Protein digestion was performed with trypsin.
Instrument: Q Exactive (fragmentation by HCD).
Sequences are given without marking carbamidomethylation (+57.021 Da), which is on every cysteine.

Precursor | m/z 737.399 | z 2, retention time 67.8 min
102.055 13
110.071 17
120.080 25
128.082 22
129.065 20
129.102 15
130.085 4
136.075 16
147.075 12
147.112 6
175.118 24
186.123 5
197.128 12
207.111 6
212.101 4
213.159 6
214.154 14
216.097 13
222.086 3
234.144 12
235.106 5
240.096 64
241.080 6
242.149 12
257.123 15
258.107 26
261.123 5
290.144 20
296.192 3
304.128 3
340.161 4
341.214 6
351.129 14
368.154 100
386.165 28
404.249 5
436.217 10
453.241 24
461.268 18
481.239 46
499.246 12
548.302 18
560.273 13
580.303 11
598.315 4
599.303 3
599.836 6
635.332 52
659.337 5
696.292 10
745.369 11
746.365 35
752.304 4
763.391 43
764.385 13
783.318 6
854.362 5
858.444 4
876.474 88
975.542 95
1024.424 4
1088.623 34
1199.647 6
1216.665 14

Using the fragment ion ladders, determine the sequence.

Precursor (2+) at m/z 737.399: neutral mass 1472.783 Da.

The y ladder begins at 19.018 (water plus a proton) and is read from the C-terminus:
y1 147.112: +128.094 = K
y2 234.144: +87.032 = S
y4 404.249: +170.105 = a gap, perhaps A + V, or G + L/I
y5 461.268: +57.019 = G
y6 548.302: +87.034 = S
y7 635.332: +87.030 = S
y8 763.391: +128.059 = Q
y9 876.474: +113.083 = L/I
y10 975.542: +99.068 = V
y11 1088.623: +113.081 = L/I
From the last y ion up to MH+: 385.17 = unidentified residues

The b ladder begins at 1.007 (a proton) and is read from the N-terminus:
b2 258.107: +257.100 = a gap, perhaps A + W, or C(+57.02) + P, or E + Q
b3 386.165: +128.058 = Q
b4 499.246: +113.081 = L/I
b5 598.315: +99.069 = V

So far the sequence reads (257.100 Da)QLVLQSSG(170.105 Da)SK, with masses in place of the unread parts. L is written for L/I.

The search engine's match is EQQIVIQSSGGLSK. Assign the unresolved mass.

257.100 Da is EQ, whose residues add up to 257.101.
170.105 Da is GL, whose residues add up to 170.106.
The peptide's calculated mass is 1472.783 Da.

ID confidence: 99%
Annotation:
m/z 368.154: b3-H2O
m/z 975.542: y10
m/z 876.474: y9
m/z 240.096: b2-H2O
m/z 635.332: y7
m/z 481.239: b4-H2O
m/z 763.391: y8
m/z 746.365: y8-NH3
m/z 1088.623: y11
m/z 386.165: b3
m/z 258.107: b2
m/z 461.268: y5
m/z 548.302: y6
m/z 129.102: y1-H2O
m/z 257.123: int QQ
m/z 214.154: int QI-CO
m/z 102.055: a1
m/z 216.097: int QS
m/z 242.149: int QI
m/z 499.246: b4
m/z 234.144: y2
m/z 580.303: b5-H2O
m/z 241.080: b2-NH3
m/z 213.159: int IV
m/z 341.214: int QIV
m/z 147.112: y1
m/z 1199.647: y12-NH3
m/z 599.836: y12-H2O++
m/z 404.249: y4
m/z 598.315: b5
m/z 130.085: y1-NH3